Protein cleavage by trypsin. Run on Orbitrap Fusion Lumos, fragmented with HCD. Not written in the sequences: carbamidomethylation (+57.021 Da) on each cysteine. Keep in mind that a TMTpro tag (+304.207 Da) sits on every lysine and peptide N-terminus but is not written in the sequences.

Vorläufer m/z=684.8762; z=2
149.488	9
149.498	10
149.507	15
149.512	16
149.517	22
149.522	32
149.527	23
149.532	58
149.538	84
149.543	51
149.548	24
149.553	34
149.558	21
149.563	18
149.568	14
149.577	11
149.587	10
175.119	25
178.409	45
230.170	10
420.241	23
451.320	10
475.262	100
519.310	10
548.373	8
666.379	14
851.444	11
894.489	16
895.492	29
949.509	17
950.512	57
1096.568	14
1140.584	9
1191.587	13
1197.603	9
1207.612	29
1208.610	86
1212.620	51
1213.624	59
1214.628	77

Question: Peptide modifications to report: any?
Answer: No, there is none to report.

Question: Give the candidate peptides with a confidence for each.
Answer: DVFIDSGGVR - very strong

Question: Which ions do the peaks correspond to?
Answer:
* 475.262 = y5
* 175.119 = y1
* 420.241 = b1
* 949.509 = y9
* 894.489 = b5
* 666.379 = b3
* 519.310 = b2

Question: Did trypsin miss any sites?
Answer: It has none.